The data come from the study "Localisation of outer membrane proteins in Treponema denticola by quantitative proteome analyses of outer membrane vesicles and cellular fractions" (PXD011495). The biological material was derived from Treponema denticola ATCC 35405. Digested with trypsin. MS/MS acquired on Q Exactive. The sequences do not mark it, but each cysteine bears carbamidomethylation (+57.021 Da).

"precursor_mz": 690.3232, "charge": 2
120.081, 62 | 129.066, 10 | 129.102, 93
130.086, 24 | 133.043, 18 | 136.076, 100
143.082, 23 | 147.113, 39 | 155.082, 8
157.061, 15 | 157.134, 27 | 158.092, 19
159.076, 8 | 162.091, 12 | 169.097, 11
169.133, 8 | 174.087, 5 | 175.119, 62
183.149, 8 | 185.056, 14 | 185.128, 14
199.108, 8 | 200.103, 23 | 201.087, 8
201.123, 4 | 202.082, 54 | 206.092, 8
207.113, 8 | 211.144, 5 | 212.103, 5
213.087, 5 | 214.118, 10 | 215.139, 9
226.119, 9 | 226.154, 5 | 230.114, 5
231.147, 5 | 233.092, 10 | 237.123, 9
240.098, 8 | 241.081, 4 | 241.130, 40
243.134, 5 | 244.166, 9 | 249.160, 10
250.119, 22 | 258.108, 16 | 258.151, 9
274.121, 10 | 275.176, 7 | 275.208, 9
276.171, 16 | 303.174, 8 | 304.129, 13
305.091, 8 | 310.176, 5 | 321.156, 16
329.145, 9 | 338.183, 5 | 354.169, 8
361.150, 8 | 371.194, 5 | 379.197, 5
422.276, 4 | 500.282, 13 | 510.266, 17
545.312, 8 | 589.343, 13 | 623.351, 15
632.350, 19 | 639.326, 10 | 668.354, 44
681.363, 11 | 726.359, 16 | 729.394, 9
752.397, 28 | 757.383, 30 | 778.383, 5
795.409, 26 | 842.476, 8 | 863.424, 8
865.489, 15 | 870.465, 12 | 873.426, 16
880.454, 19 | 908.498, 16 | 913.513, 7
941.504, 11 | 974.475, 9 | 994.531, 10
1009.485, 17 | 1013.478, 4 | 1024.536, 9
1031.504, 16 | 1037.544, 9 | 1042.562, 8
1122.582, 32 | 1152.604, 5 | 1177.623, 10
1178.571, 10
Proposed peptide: SNFGTFSGCFKK (prob. 0.99)
Modifications: only the fixed ones
Theoretical neutral mass: 1378.6340 Da
Precursor error: -1.5 ppm
Explained intensity: 28%
Backbone bonds with an ion: 9 of 11
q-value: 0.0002
From protein: DUF2804 domain-containing protein (TDE_2551, Q73JY8)
Protein positions: 24-35
Organism: Treponema denticola
Measured neutral mass: 1378.632 Da
Order not shown by the fragments: S1-N2, G8-C9
Interpreted peaks: y1-H2O 129.102 | immonium F 120.081 | b2 202.082 | y1 147.113 | y1-NH3 130.086 | immonium C(cam) 133.043 | y7 873.426 | a3 321.156 | y6 726.359 | y9 1031.504 | b2-NH3 185.056 | y10 1178.571 | y5 639.326 | y2 275.208 | y8 974.475 | int(SGC) 305.091 | a2 174.087 | y3 422.276 | y9-H2O 1013.478
Another precursor seems to contribute: TRLEQEIATYR (2+, m/z 690.37): y1 175.119 | y2 338.183 | b4 500.282 | y4 510.266 | y5 623.351 | y6 752.397 | b6 757.383 | b7 870.465 | y7 880.454 | b8 941.504 | y9 1122.582